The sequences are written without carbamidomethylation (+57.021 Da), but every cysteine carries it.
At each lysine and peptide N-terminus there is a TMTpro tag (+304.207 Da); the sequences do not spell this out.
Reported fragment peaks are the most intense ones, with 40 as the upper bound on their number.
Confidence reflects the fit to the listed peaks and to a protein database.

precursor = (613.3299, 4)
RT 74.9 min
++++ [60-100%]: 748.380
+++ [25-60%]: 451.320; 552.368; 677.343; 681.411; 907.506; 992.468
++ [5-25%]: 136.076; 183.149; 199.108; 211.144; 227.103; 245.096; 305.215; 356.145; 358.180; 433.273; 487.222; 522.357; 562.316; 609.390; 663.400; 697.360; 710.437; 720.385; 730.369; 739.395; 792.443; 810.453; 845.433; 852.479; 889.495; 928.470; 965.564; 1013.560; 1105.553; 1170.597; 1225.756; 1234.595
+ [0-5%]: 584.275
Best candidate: QEDAPM(+15.99)IEPLVPEETK
Confidence: firm
PTMs: oxidation on M6 | Formula: C95[13C]14H178N20[15N]4O36S | Theoretical neutral mass: 2449.2907 Da | Backbone bonds with an ion: 13 of 15 | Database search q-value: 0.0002 | Order not shown by the fragments: P9-V11
Peak assignments:
451.320: y1
552.368: y2
681.411: y3
810.453: y4
907.506: y5
433.273: b1
562.316: b2
677.343: b3
748.380: b4
845.433: b5
992.468: b6
1105.553: b7
1234.595: b8
663.400: y3-H2O
792.443: y4-H2O
889.495: y5-H2O
730.369: b4-H2O
928.470: b6-CH4SO
1170.597: b8-CH4SO
720.385: a4
183.149: int. PL-CO
199.108: int. EP-CO
211.144: int. PL
227.103: int. EP
245.096: int. PM(+15.99)
356.145: int. PEE
358.180: int. PM(+15.99)I
487.222: int. PM(+15.99)IE
584.275: int. PM(+15.99)IEP
697.360: int. PM(+15.99)IEPL
305.215: intact tag

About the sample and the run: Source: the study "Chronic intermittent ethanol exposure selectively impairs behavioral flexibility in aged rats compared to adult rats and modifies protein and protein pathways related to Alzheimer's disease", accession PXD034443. Sample source (organism): Rattus norvegicus. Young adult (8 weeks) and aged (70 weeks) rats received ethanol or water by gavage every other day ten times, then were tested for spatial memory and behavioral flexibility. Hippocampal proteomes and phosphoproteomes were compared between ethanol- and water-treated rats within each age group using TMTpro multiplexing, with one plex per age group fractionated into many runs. Recorded for this sample: material: hippocampus; time: young adult (8 weeks old at start); tmt mix: ethanol gavage and water gavage rats; fraction: 11. Protease: trypsin. Mass spectrometer: Q Exactive HF.